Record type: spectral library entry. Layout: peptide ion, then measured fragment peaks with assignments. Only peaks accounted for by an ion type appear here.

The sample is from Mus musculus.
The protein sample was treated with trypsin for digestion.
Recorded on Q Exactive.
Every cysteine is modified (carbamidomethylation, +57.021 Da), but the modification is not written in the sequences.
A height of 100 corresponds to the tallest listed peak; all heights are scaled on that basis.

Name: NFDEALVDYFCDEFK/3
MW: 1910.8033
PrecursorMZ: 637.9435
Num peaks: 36
102.055 8 imm(E)
120.081 100 imm(F)
129.102 18 y_1-H2O
130.086 8 y_1-NH3
133.043 31 imm(C(cam))
136.076 88 imm(Y)
147.113 16 y_1
157.133 2 int(AL-CO)
173.092 2 int(EA-CO)
185.129 3 int(AL)
201.087 3 int(EA)
213.159 3 int(LV)
215.104 3 int(VD)
234.124 22 a_2
245.077 12 int(DE)
251.102 13 int(DY-CO)
262.118 12 b_2
263.101 3 int(FD)
276.065 11 int(CD)
279.097 4 int(DY)
294.182 16 y_2
308.105 3 int(FC)
316.113 20 int(DEA)
377.146 10 b_3
392.145 2 int(FDE)
405.108 20 int(CDE)
405.213 9 y_3-H2O
423.132 10 int(FCD)
423.224 3 y_3
506.188 7 b_4
538.248 10 y_4
552.174 4 int(FCDE)
560.198 4 b_5-NH3
577.225 9 b_5
673.282 3 b_6-NH3
845.349 18 y_6
Match confidence: confident

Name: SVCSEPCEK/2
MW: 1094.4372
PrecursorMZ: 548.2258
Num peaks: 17
102.055 13 imm(E)
129.102 56 y_1-H2O
130.086 19 y_1-NH3
133.043 36 imm(C(cam))
147.113 43 y_1
159.113 100 a_2
187.108 11 b_2
258.144 4 y_2-H2O
276.155 7 y_2
387.131 11 int(EPC)
436.187 7 y_3
515.233 4 y_4-H2O
533.236 52 y_4
644.270 6 y_5-H2O
662.275 4 y_5
749.309 5 y_6
909.336 5 y_7
Match confidence: confident

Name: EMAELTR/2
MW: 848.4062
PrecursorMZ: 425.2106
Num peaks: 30
102.055 36 a_1
104.053 16 imm(M)
112.087 9 imm(R-NH3)
157.108 1 y_1-H2O
158.093 16 y_1-NH3
173.092 20 int(AE-CO)
175.089 4 int(MA-CO)
175.119 71 y_1
187.144 5 int(LT-CO)
197.129 4 int(LT-H2O)
201.087 37 int(AE)
203.084 3 int(MA)
215.139 11 int(LT)
233.095 36 a_2
243.080 11 b_2-H2O
243.133 3 int(EL)
259.140 25 y_2-NH3
261.090 5 b_2
276.167 34 y_2
314.118 8 b_3-H2O
314.172 4 int(AEL)
332.128 2 b_3
371.242 3 y_3-H2O
372.225 8 y_3-NH3
389.250 70 y_3
500.283 18 y_4-H2O
518.294 49 y_4
571.320 9 y_5-H2O
589.331 100 y_5
720.369 7 y_6
Match confidence: confident

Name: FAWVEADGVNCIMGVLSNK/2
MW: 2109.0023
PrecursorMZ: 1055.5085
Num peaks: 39
120.081 13 imm(F)
129.102 12 y_1-H2O
130.086 2 y_1-NH3
147.113 4 y_1
157.097 1 int(GV)
159.092 100 imm(W)
183.113 1 int(LS-H2O)
191.117 6 a_2
201.086 1 int(EA)
201.123 1 int(LS)
219.113 11 b_2
229.118 3 int(VE)
244.129 4 y_2-NH3
258.125 9 int(AW)
258.160 16 int(WV-CO)
261.156 11 y_2
275.081 6 int(NC)
286.156 7 int(WV)
288.136 6 int(MGV)
348.188 13 y_3
357.190 2 int(AWV)
388.166 6 int(NCI)
405.192 21 b_3
415.196 2 int(WVE)
443.260 1 y_4-H2O
461.272 20 y_4
476.268 1 a_4
486.235 1 int(AWVE)
504.257 4 b_4
560.338 3 y_5
617.365 12 y_6
748.404 10 y_7
861.491 1 y_8
1021.504 2 y_9
1135.555 5 y_10
1291.630 4 y_12
1406.655 1 y_13
1407.667 2 y_13 isotope
1477.704 2 y_14
Match confidence: confident

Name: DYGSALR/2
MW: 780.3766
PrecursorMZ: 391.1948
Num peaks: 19
112.087 4 imm(R-NH3)
136.076 100 imm(Y)
157.108 2 y_1-H2O
158.092 10 y_1-NH3
175.119 36 y_1
198.087 9 int(GSA-H2O)
216.097 5 int(GSA)
251.102 74 a_2
261.087 2 b_2-H2O
271.176 7 y_2-NH3
279.098 4 b_2
288.202 4 y_2
336.120 2 b_3
342.215 2 y_3-NH3
359.240 4 y_3
446.271 7 y_4
485.282 6 y_5-H2O
486.267 4 y_5-NH3
503.293 64 y_5
Match confidence: confident